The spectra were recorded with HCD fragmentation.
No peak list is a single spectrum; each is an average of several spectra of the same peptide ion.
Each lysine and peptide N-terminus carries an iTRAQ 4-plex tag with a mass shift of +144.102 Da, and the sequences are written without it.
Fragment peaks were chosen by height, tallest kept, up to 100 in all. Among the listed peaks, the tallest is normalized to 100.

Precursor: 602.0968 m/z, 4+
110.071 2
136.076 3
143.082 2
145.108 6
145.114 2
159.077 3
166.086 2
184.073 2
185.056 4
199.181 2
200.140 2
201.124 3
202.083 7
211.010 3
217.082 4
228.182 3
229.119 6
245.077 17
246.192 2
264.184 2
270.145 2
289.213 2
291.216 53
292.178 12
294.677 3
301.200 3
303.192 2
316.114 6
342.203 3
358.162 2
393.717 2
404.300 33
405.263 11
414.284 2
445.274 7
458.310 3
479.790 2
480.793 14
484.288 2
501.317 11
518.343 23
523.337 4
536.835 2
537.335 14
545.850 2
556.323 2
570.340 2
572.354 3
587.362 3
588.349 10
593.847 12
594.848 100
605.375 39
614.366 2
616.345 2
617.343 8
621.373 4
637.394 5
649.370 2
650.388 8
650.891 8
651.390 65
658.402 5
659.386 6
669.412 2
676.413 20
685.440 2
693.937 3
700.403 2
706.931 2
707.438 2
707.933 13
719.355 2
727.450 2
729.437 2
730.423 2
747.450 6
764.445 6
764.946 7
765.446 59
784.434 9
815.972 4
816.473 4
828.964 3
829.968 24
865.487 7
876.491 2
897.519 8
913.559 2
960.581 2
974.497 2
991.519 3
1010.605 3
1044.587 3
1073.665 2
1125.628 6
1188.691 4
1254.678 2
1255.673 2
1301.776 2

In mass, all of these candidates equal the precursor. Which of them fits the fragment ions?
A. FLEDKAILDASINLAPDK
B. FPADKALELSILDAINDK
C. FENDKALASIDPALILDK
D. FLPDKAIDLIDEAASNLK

D, i.e. FLPDKAIDLIDEAASNLK. Ion types: b and y; matched: 4 for A, 4 for B, 5 for C and 25 for D.

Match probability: 0.99
What each peak is: internal-AA = 143.082, cleaved tag = 145.108, internal-AS = 159.077, internal-SN-H2O = 184.073, internal-ID-CO = 201.124, internal-SN = 202.083, internal-DE-CO = 217.082, internal-ID = 229.119, internal-DE = 245.077, a1 = 264.184, y1 = 291.216, b1 = 292.178, y4-NH3²⁺ = 294.677, y4²⁺ = 303.192, internal-DEA = 316.114, internal-IDL = 342.203, internal-IDE = 358.162, y2 = 404.300, b2 = 405.263, b5²⁺ = 445.274, b6²⁺ = 480.793, y3-NH3 = 501.317, y3 = 518.343, b7²⁺ = 537.335, internal-PDKA = 556.323, internal-DKAI = 572.354, y4-H2O = 587.362, y4-NH3 = 588.349, b8²⁺ = 594.848, y4 = 605.375, b4 = 617.343, b9²⁺ = 651.390, y5-H2O = 658.402, y5-NH3 = 659.386, internal-PDKAI = 669.412, y5 = 676.413, b10²⁺ = 707.933, y6-H2O = 729.437, y6-NH3 = 730.423, y6 = 747.450, b11²⁺ = 765.446, internal-PDKAID = 784.434, b12²⁺ = 829.968, b13²⁺ = 865.487, y7 = 876.491, b6 = 960.581, y8-NH3 = 974.497, y8 = 991.519, b7 = 1073.665, b8 = 1188.691, b9 = 1301.776